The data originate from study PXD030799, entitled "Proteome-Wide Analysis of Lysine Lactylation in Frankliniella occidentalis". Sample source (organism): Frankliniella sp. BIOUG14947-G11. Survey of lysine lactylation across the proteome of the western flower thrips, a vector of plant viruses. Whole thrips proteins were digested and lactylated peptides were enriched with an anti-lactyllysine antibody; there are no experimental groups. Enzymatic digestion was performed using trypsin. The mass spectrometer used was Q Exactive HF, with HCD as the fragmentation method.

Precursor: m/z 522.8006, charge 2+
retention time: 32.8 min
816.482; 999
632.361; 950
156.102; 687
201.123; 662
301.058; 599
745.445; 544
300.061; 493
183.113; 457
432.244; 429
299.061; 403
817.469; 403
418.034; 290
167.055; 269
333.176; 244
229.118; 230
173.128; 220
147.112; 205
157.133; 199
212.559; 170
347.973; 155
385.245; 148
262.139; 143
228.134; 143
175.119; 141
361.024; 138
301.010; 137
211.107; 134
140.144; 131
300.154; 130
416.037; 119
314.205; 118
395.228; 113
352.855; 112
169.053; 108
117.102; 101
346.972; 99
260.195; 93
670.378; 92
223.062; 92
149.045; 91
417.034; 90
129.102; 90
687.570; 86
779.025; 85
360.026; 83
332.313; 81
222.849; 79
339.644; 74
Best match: EVALK(lac)VADK (90%)
PTMs: lactylation on K5; Error: +0.4 ppm; Share of listed intensity explained: 44%; Bonds covered: 7 of 8; Order not shown by the fragments: E1-V2
Identified fragments: 816.482 [y7], 632.361 [y5], 201.123 [a2], 745.445 [y6], 432.244 [y4], 333.176 [y3], 229.118 [b2], 147.112 [y1], 385.245 [internal ALK(lac)], 262.139 [y2], 211.107 [b2-H2O], 300.154 [b3], 314.205 [internal LK(lac)], 395.228 [b4-H2O], 129.102 [y1-H2O]